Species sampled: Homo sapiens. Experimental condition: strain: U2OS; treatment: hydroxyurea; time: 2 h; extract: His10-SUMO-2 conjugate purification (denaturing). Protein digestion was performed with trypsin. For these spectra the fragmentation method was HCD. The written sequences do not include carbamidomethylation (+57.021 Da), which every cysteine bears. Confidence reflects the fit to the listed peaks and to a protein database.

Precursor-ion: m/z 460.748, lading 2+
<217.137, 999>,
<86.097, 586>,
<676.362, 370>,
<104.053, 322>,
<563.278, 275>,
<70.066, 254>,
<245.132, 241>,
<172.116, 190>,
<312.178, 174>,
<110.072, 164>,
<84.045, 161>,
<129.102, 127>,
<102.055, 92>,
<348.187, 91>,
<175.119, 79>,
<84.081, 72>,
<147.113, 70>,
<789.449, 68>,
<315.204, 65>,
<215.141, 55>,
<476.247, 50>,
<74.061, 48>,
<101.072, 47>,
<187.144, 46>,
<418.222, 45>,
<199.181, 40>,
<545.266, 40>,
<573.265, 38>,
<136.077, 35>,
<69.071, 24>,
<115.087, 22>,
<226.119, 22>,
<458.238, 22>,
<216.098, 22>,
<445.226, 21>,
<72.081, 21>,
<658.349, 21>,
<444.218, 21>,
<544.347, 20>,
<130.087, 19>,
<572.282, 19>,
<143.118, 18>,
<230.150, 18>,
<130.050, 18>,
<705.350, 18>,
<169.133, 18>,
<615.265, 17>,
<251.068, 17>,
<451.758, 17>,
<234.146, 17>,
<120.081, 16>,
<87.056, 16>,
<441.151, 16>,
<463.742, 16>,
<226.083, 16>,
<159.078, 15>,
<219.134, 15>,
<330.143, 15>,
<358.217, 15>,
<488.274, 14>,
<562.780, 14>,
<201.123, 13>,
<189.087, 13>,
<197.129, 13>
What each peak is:
147.113  y1
234.146  y2
348.187  y3
476.247  y4
563.278  y5
676.362  y6
789.449  y7
245.132  b2
358.217  b3
129.102  y1-H2O
130.087  y1-NH3
458.238  y4-H2O
545.266  y5-H2O
658.349  y6-H2O
217.137  a2
201.123  LS internal
216.098  SQ internal
330.143  SQN internal
84.045  Imm-Q-NH3
84.081  Imm-K-NH3
86.097  Imm-L/I
87.056  Imm-N
101.072  Imm-Q
104.053  Imm-M
Sequence: MLLSQNSK, high, 99%
PTMs: none | Elemental formula: C38H69N11O13S | Monoisotopic mass: 919.4797 Da | Intensity explained: 67% | Bond coverage: 7 of 7 | Protein's organism: Homo sapiens | Measured neutral mass: 919.481 Da